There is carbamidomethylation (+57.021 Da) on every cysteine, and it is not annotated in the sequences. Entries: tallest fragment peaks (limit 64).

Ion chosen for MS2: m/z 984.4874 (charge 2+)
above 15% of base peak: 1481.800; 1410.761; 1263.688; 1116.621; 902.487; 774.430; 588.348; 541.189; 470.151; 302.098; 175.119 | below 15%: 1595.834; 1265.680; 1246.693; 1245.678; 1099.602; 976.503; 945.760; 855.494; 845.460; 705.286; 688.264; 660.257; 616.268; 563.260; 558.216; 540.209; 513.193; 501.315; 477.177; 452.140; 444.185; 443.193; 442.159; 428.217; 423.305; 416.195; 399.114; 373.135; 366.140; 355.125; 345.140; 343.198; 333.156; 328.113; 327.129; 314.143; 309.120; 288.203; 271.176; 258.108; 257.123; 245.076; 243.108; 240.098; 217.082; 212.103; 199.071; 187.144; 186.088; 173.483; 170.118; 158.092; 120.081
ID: DEGANAFFK[+86.0368]GAWSNVLR, probability 90%
Molecular formula: C89H130N24O27 | Matched intensity: 77% | Backbone bonds with an ion: 14 of 16 | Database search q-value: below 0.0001 | Protein: ADP/ATP translocase 1 (Slc25a4, P48962) | Protein positions: 264-280 | Neutral mass: 1966.960 Da
Fragment assignments: 120.081 is F immonium, 158.092 is y1-NH3, 175.119 is y1, 186.088 is AN internal, 217.082 is a2, 240.098 is EGA-H2O internal, 243.108 is GAN internal, 245.076 is b2, 257.123 is ANA internal, 258.108 is EGA internal, 271.176 is y2-NH3, 288.203 is y2, 302.098 is b3, 333.156 is NAF internal, 343.198 is K[+86.0368]GA internal, 345.140 is a4, 355.125 is b4-H2O, 373.135 is b4, 470.151 is b5-NH3, 501.315 is y4, 540.209 is b6-H2O, 541.189 is b6-NH3, 558.216 is b6, 588.348 is y5, 688.264 is b7-NH3, 705.286 is b7, 774.430 is y6, 845.460 is y7, 902.487 is y8, 1099.602 is y9-NH3, 1116.621 is y9, 1245.678 is y10-H2O, 1263.688 is y10, 1410.761 is y11, 1481.800 is y12, 1595.834 is y13

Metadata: This sample is of Mus musculus origin. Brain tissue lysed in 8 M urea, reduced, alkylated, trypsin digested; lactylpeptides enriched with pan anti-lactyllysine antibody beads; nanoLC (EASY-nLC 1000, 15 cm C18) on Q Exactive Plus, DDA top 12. Protease for the digest: trypsin. Spectra were recorded on Q Exactive Plus using HCD fragmentation.